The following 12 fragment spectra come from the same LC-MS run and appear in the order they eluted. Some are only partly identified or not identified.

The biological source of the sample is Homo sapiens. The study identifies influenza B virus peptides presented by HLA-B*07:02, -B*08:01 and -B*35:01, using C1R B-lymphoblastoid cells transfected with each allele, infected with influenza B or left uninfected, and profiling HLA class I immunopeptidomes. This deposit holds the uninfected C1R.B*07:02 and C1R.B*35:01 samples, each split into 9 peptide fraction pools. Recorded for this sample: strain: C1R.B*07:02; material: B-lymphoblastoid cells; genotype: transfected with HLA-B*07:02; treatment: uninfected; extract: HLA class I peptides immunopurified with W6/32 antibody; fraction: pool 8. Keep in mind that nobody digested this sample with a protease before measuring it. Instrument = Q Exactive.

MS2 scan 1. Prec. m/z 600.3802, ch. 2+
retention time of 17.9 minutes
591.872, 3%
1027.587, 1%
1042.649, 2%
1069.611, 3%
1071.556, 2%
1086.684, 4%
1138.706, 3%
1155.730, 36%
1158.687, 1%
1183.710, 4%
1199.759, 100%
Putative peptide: TPRKRISKTL [weak]
Identified fragments: 591.872 (parent-NH3 2+), 1199.759 (parent)

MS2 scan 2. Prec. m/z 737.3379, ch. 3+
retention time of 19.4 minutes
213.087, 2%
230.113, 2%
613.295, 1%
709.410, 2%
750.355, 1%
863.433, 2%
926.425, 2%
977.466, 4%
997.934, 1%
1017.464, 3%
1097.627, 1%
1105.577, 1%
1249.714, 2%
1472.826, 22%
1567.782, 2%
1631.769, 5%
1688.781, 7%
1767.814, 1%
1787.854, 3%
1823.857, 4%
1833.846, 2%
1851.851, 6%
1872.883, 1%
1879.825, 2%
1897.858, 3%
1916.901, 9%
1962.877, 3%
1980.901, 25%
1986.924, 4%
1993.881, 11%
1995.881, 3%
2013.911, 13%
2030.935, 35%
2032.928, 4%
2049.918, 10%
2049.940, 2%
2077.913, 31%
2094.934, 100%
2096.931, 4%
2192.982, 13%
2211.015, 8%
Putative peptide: TPEERHLNKM[Oxidation]QNHGYENP [very strong]
Molecular formula: C92H140N30O32S
Protein: Amyloid beta precursor like protein 2 (APLP2, Q06481)
Location: 736-753
Identified fragments: 213.087 (y2-NH3), 230.113 (y2), 613.295 (b5), 750.355 (b6), 863.433 (b7), 926.425 (b15 2+), 977.466 (b8), 997.934 (y16-NH3 2+), 1105.577 (b9), 1631.769 (b13), 1688.781 (b14), 1787.854 (b15-CH4SO), 1823.857 (a15), 1833.846 (b15-H2O), 1851.851 (b15), 1916.901 (b16-CH4SO), 1962.877 (b16-H2O), 1980.901 (b16), 1993.881 (y16-H2O), 2030.935 (b17-CH4SO), 2077.913 (b17-NH3), 2094.934 (b17)

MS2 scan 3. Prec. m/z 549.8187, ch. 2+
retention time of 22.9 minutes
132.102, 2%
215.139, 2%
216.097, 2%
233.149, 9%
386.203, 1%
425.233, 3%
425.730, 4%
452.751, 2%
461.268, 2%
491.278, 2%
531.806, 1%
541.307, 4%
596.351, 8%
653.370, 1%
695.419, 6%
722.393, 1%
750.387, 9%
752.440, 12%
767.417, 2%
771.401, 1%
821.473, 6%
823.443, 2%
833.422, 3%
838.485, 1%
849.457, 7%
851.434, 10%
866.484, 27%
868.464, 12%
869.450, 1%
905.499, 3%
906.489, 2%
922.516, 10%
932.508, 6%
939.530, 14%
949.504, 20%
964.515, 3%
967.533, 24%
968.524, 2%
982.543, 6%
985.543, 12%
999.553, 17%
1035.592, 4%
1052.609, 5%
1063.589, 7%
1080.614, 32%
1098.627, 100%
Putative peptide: VPRTAAGGVGTL [moderate]; alternatively VPRTAAGGGVTL [very weak]
Identified fragments (best match): 132.102 (y1), 215.139 (y2-H2O), 233.149 (y2), 425.233 (b10-NH3 2+), 491.278 (y11-H2O 2+), 541.307 (parent-NH3 2+), 596.351 (b6), 653.370 (b7), 838.485 (a10), 849.457 (b10-NH3), 866.484 (b10), 939.530 (a11), 967.533 (b11), 999.553 (y11), 1098.627 (parent)

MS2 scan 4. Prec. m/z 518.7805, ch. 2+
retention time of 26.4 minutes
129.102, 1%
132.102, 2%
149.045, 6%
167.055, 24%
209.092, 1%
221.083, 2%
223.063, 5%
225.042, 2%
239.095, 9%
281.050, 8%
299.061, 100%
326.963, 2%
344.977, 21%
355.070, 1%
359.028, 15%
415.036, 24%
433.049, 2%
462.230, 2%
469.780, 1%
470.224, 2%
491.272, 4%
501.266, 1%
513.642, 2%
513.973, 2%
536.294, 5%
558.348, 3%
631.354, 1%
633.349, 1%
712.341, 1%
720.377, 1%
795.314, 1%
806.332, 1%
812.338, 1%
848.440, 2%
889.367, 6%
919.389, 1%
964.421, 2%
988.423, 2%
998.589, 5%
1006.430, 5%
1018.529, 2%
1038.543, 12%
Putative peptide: GPRPGAPSQGL [strong]
Molecular formula: C44H73N15O14
Protein: Nuclear receptor coactivator 5 (NCOA5, Q9HCD5)
Location: 498-508
Identified fragments: 132.102 (y1), 501.266 (y5), 536.294 (b6), 633.349 (b7), 720.377 (b8), 848.440 (b9)

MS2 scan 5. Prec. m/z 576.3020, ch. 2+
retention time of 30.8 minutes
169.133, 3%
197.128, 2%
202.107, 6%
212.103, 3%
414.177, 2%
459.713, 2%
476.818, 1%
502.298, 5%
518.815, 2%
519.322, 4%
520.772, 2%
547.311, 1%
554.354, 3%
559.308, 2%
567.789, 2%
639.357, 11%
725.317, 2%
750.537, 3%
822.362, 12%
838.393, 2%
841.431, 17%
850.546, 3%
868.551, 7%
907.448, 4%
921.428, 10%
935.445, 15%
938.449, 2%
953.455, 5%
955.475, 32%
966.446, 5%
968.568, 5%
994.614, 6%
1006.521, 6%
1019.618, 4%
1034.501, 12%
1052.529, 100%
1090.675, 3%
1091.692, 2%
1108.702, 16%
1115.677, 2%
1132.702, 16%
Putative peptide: unidentified

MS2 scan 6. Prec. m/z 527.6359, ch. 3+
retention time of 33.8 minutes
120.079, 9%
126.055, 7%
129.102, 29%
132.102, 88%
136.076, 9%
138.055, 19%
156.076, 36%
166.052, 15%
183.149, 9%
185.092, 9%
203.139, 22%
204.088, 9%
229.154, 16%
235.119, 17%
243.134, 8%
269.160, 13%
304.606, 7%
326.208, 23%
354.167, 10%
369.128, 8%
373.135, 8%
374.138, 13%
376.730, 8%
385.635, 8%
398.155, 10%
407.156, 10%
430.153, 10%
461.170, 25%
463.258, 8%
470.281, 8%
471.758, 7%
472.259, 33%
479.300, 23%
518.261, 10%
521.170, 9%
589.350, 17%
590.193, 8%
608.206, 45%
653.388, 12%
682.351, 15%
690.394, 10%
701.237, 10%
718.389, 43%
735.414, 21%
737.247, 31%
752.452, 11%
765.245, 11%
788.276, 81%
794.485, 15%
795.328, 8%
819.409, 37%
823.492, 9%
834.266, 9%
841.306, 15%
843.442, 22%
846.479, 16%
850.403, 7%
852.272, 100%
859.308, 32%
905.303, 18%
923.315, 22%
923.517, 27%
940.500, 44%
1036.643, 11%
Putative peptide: ARTLFEKNAAPILH [strong]
Molecular formula: C72H117N21O19
Protein: Acylglycerol kinase, mitochondrial (AGK, Q53H12)
Location: 76-89
Identified fragments: 120.079 (immonium F), 156.076 (y1), 269.160 (y2), 471.758 (b8-H2O 2+), 472.259 (b8-NH3 2+), 479.300 (y4), 589.350 (b5), 690.394 (a6), 718.389 (b6), 735.414 (y7), 846.479 (b7)

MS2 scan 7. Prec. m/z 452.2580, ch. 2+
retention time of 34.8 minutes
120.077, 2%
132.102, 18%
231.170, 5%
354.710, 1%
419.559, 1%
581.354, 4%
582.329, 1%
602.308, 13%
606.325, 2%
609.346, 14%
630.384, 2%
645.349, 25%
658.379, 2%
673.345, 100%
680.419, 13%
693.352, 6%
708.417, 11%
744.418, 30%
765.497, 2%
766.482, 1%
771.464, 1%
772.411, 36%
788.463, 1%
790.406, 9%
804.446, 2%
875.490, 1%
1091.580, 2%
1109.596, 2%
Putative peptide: M[Oxidation]ARLGGAVL [moderate]; alternatively QM[Oxidation]LRGAVI [very weak]
Identified fragments (best match): 132.102 (y1), 231.170 (y2), 602.308 (b6), 609.346 (b7-CH4SO), 645.349 (a7), 673.345 (b7), 708.417 (b8-CH4SO), 744.418 (a8), 772.411 (b8)

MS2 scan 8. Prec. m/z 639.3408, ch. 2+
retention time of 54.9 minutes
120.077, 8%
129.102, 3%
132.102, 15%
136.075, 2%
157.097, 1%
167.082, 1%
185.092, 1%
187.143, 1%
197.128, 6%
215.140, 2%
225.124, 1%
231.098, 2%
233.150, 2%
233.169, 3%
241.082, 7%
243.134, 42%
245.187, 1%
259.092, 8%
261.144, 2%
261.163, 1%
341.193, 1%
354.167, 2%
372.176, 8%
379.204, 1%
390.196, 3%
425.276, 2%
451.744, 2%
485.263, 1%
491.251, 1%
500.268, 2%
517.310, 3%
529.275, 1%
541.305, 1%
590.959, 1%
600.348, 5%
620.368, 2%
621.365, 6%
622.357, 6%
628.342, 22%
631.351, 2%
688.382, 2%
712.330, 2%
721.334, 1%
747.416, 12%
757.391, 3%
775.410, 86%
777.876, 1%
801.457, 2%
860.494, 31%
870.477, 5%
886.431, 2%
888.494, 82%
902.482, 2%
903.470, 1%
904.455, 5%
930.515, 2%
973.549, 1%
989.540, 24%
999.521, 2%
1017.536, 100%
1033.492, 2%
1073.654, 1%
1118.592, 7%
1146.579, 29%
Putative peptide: SPRTSVFLEEL [very strong]
Molecular formula: C57H92N14O19
Protein: Thioredoxin domain-containing protein 16 (TXNDC16, Q9P2K2)
Location: 55-65
Identified fragments: 132.102 (y1), 157.097 (a2), 167.082 (b2-H2O), 185.092 (b2), 231.098 (internal EE-CO), 241.082 (internal EE-H2O), 243.134 (y2-H2O), 259.092 (internal EE), 261.144 (y2), 341.193 (b3), 372.176 (y3-H2O), 379.204 (b7-H2O 2+), 485.263 (y4-H2O), 500.268 (b9-H2O 2+), 529.275 (b5), 541.305 (internal PRTSV), 600.348 (a6), 628.342 (b6), 688.382 (internal PRTSVF), 747.416 (a7), 775.410 (b7), 860.494 (a8), 870.477 (b8-H2O), 888.494 (b8), 989.540 (a9), 999.521 (b9-H2O), 1017.536 (b9), 1118.592 (a10), 1146.579 (b10)

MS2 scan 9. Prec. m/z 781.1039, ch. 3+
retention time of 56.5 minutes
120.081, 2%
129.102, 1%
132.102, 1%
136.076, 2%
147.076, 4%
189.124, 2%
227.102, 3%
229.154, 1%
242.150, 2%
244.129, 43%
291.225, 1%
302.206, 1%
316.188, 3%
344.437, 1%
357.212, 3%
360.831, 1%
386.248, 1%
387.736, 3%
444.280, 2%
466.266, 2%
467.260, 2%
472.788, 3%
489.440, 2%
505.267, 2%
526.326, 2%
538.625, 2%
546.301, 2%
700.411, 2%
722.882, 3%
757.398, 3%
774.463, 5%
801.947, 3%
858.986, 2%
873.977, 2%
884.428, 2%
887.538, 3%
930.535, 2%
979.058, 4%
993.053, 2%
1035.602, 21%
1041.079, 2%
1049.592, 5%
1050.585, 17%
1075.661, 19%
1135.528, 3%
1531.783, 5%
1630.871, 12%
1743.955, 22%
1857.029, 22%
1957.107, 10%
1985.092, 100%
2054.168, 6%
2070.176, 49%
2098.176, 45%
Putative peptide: SRSRNITYLPAGQSVLLQLPQ [strong]
Molecular formula: C103H173N31O31
Protein: Prohibitin 1 (PHB1, P35232)
Location: 252-272
Identified fragments: 136.076 (immonium Y), 147.076 (y1), 227.102 (y2-NH3), 242.150 (internal LQ), 244.129 (y2), 357.212 (y3), 467.260 (y4-H2O), 546.301 (b9 2+), 722.882 (b13 2+), 757.398 (b14-H2O 2+), 993.053 (b18 2+), 1041.079 (b19-NH3 2+), 1049.592 (b19 2+), 1531.783 (b14), 1630.871 (b15), 1743.955 (b16), 1857.029 (b17), 1957.107 (a18), 1985.092 (b18), 2070.176 (a19), 2098.176 (b19)

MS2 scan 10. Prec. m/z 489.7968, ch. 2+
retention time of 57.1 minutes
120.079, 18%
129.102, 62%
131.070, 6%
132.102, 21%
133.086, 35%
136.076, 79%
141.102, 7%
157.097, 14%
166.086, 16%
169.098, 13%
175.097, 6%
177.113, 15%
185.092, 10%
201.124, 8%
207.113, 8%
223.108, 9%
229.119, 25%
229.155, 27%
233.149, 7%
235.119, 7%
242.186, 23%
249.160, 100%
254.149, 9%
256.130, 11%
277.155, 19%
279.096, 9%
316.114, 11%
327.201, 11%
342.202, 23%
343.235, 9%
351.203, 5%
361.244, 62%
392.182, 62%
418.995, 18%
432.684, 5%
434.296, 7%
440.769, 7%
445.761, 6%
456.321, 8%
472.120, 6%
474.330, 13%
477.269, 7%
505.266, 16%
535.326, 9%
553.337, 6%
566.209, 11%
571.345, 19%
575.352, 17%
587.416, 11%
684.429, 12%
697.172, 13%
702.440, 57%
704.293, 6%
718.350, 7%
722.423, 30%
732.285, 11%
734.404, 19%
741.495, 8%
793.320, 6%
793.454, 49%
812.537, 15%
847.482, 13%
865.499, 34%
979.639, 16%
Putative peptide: IYDLIKTL [very strong]
Molecular formula: C47H79N9O13
Identified fragments: 132.102 (y1), 136.076 (immonium Y), 201.124 (internal DL-CO), 229.119 (internal DL), 229.155 (y4-NH3 2+), 233.149 (y2), 242.186 (internal IK), 249.160 (a2), 277.155 (b2), 279.096 (internal YD), 342.202 (internal DLI), 343.235 (y3-H2O), 361.244 (y3), 392.182 (b3), 456.321 (y4-H2O), 474.330 (y4), 477.269 (a4), 505.266 (b4), 587.416 (y5), 684.429 (y6-H2O), 702.440 (y6), 865.499 (y7)

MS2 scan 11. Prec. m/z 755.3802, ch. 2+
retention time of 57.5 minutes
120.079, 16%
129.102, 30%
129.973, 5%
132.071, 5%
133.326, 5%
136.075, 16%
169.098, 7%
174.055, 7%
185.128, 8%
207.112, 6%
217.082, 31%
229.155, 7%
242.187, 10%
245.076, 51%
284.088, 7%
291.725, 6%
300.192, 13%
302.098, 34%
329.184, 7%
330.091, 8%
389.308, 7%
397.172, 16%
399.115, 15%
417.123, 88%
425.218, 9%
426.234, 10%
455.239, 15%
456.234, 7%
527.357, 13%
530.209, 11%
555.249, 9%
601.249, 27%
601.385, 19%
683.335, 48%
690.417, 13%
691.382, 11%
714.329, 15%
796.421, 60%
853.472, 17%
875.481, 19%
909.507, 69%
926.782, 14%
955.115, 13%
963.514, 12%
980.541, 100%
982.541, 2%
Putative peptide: DEGDIALLKTYGQS [strong]
Molecular formula: C65H104N16O25
Protein: 26S proteasome regulatory subunit 7 (PSMC2, P35998)
Location: 26-39
Identified fragments: 136.075 (immonium Y), 185.128 (internal IA), 217.082 (a2), 242.187 (internal LK), 245.076 (b2), 284.088 (b3-H2O), 302.098 (b3), 399.115 (b4-H2O), 417.123 (b4), 530.209 (b5), 555.249 (y5), 601.249 (b6), 683.335 (y6), 714.329 (b7), 796.421 (y7), 909.507 (y8), 963.514 (y9-NH3), 980.541 (y9)

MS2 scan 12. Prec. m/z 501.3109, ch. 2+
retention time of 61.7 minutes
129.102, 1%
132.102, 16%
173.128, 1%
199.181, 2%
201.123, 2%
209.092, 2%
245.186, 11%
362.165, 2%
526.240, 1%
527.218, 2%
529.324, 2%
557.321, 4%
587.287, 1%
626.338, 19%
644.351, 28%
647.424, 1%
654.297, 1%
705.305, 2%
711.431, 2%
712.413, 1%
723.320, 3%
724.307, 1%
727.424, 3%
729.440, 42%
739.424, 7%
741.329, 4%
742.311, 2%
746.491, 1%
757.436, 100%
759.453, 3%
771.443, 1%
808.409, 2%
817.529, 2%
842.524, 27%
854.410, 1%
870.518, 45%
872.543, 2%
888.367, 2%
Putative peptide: RPFGVSLLI [strong]
Molecular formula: C48H80N12O11
Protein: Proteasome subunit alpha type-2 (PSMA2, P25787)
Location: 128-136
Identified fragments: 132.102 (y1), 173.128 (internal SL-CO), 201.123 (internal SL), 245.186 (y2), 529.324 (a5), 557.321 (b5), 626.338 (b6-H2O), 644.351 (b6), 729.440 (a7), 739.424 (b7-H2O), 757.436 (b7), 842.524 (a8), 870.518 (b8)